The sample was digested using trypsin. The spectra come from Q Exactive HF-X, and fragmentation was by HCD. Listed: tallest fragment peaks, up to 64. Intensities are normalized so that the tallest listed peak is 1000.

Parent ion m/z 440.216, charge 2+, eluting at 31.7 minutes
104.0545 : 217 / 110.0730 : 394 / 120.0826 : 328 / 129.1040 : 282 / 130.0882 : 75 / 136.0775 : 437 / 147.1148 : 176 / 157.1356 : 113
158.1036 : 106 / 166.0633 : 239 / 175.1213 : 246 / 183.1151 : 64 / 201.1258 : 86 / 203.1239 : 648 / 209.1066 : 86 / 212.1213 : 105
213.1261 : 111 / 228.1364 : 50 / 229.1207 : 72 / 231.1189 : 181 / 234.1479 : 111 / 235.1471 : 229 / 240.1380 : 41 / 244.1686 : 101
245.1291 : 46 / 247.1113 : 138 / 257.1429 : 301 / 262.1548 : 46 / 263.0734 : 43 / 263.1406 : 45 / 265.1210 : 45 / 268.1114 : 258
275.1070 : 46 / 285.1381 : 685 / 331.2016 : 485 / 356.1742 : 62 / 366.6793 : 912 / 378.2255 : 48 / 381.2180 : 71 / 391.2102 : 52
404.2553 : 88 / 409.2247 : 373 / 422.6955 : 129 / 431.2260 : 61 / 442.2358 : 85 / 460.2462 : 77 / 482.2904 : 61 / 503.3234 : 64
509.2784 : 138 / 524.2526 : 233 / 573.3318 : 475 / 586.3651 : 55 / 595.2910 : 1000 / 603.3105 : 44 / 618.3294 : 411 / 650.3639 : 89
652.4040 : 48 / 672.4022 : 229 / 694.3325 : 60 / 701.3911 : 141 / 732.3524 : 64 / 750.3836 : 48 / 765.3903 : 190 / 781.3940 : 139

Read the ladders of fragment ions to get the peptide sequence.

Precursor (2+) at m/z 440.216: neutral mass 878.417 Da.

From a start of water plus a proton (19.018), the y ions read from the C-terminal end:
y1 175.1213: +156.1035 = R
y2 262.1548: +87.0335 = S
y3 409.2247: +147.0699 = F
y4 524.2526: +115.0279 = D
y5 595.2910: +71.0384 = A
y6 732.3524: +137.0614 = H
From the last y ion to the whole peptide (MH+): 147.07 = F

For the b series, read from the N-terminus and start from a proton (1.007):
b2 285.1381: +284.1308 = a gap that may be F + H (this step gives no order)
b3 356.1742: +71.0361 = A

matched_peptide = FHADFSR; calculated_mass = 878.404 Da.

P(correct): 99%
What each peak is:
| m/z | ion |
|---|---|
| 110.0730 | H immonium |
| 120.0826 | F immonium |
| 175.1213 | y1+ |
| 245.1291 | y2-NH3+ |
| 257.1429 | a2+ |
| 262.1548 | y2+ |
| 285.1381 | b2+ |
| 356.1742 | b3+ |
| 366.6793 | y6++ |
| 391.2102 | y3-H2O+ |
| 409.2247 | y3+ |
| 524.2526 | y4+ |
| 595.2910 | y5+ |
| 732.3524 | y6+ |
Likely co-fragmented peptide: IDM[Oxidation]VGISK, 2+, precursor 439.74. Ions: y1+ 147.1148, b2+ 229.1207, y2+ 234.1479, y4+ 404.2553, y5+ 503.3234, y6+ 650.3639, y7+ 765.3903